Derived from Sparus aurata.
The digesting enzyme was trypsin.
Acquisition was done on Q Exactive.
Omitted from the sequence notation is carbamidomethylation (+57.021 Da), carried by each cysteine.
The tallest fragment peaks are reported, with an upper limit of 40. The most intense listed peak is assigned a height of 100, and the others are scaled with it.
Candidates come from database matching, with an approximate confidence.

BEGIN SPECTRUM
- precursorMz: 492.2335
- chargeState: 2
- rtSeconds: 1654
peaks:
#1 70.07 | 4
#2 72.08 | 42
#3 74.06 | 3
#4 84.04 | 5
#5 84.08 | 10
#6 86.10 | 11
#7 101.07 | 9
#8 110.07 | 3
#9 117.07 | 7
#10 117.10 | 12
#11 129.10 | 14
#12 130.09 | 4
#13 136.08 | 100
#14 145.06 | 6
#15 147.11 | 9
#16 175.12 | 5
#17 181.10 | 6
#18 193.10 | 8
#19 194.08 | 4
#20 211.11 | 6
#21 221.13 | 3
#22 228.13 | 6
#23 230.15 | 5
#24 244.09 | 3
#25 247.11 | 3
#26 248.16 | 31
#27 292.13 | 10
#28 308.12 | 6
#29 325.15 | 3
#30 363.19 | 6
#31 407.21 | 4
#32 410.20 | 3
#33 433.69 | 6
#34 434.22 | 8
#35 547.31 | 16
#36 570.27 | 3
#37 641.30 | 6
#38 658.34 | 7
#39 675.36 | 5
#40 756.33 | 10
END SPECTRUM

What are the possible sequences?
VQDAYTMR
Est. probability: 0.99

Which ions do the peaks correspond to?
immonium V = 72.08 | immonium T = 74.06 | immonium Q-NH3 = 84.04 | immonium Q = 101.07 | immonium Y = 136.08 | y1 = 175.12 | b2-NH3 = 211.11 | b2 = 228.13 | int(QD) = 244.09 | b3-H2O = 325.15 | y3 = 407.21 | y7-H2O 2+ = 433.69 | y4 = 570.27 | y5 = 641.30 | y6 = 756.33

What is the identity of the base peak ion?
The peak at m/z 136.08 is assigned to immonium Y, which represents the immonium ion of tyrosine.

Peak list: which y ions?
y1, y3, y4, y5 and y6.

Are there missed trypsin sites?
Zero missed sites.